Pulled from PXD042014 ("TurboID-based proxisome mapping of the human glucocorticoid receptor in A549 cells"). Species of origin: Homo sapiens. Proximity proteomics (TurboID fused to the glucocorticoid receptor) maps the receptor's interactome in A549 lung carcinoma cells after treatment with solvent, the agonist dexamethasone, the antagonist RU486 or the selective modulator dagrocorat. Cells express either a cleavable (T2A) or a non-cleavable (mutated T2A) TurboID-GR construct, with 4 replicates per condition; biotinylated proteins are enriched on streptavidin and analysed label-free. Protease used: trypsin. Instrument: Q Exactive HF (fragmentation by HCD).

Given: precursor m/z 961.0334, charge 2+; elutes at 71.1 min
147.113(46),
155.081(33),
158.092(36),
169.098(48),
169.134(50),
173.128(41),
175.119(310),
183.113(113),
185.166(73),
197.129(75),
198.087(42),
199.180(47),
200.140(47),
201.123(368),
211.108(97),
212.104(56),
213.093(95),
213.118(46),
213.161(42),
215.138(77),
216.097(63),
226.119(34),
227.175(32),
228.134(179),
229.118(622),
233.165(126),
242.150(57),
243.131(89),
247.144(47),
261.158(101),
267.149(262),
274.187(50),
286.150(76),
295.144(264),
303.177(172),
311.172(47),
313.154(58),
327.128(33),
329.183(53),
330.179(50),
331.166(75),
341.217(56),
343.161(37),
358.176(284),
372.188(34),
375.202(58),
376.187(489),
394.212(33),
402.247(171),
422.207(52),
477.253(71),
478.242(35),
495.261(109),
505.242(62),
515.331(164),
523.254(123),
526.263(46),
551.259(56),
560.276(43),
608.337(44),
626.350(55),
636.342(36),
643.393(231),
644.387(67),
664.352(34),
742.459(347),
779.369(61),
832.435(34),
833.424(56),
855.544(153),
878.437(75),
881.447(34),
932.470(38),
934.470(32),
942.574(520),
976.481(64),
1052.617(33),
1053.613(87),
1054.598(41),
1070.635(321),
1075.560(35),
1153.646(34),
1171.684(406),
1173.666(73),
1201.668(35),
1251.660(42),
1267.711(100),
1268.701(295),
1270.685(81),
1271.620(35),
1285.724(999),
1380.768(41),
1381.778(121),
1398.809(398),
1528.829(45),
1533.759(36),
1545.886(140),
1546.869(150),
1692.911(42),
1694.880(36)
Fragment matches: 175.12 [y1], 303.18 [y2], 402.25 [y3], 515.33 [y4], 643.39 [y5], 742.46 [y6], 855.54 [y7], 942.57 [y8], 1070.64 [y9], 1171.68 [y10], 1285.72 [y11], 1398.81 [y12], 1545.89 [y13], 229.12 [b2], 376.19 [b3], 523.25 [b4], 636.34 [b5], 158.09 [y1-NH3], 286.15 [y2-NH3], 1052.62 [y9-H2O], 1053.61 [y9-NH3], 1267.71 [y11-H2O], 1268.70 [y11-NH3], 1381.78 [y12-NH3], 211.11 [b2-H2O], 358.18 [b3-H2O], 505.24 [b4-H2O], 833.42 [b7-H2O], 201.12 [a2], 495.26 [a4], 185.17 [int(IV-CO)], 198.09 [int(NT-H2O)], 200.14 [int(IN-CO)], 213.16 [int(IV)], 216.10 [int(NT)], 228.13 [int(IN)], 233.17 [int(FI-CO)], 242.15 [int(QL)], 247.14 [int(VF)], 261.16 [int(FI)], 267.15 [int(FF-CO)], 295.14 [int(FF)], 311.17 [int(INT-H2O)], 329.18 [int(INT)], 341.22 [int(IVQ)], 375.20 [int(FIN)], 394.21 [int(VFF)]
Rank 1: EVFFINTQSIVQLVQR
Confidence in the match: very high
PTMs: none | Monoisotopic mass: 1920.0469 Da | Matched intensity: 76% | Bonds covered: 14 of 15 | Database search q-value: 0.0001 | Species: Homo sapiens | Observed mass: 1920.052 Da